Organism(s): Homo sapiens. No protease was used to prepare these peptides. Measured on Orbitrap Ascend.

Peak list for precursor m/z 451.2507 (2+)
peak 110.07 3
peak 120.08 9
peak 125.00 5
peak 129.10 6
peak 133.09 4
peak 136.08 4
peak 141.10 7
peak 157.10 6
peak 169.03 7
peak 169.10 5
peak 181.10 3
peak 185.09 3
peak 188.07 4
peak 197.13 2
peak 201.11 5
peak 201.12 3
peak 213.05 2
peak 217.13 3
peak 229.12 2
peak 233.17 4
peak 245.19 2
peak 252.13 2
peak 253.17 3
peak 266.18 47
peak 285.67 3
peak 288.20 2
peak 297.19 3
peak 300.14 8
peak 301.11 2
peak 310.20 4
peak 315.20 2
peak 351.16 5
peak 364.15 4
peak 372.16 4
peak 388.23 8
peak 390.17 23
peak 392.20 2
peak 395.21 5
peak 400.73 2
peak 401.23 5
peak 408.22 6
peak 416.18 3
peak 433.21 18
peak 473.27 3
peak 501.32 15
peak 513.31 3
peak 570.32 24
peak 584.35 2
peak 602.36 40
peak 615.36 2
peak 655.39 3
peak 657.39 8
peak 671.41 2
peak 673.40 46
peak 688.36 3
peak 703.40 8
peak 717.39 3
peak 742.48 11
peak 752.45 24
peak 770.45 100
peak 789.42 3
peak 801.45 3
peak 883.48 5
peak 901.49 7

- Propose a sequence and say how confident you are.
  MPATLARAA, high

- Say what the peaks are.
  770.45 is y8 | 673.40 is y7 | 602.36 is y6 | 501.32 is y5 | 300.14 is b3 | 388.23 is y4 | 901.49 is prec | 141.10 is internal PA-CO | 169.10 is internal PA | 201.11 is a2 | 655.39 is y7-H2O | 584.35 is y6-H2O

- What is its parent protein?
  Tapasin (TAPBP, O15533), residues 297 to 305.

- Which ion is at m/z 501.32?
  The ion y5 accounts for m/z 501.32: the last 5 residues (LARAA), charge 1+.

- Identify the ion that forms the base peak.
  m/z 770.45 corresponds to y8, i.e. the last 8 residues (PATLARAA), charge 1+.

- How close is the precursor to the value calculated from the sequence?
  Against the calculated m/z of 451.2498, the error is +1.9 ppm.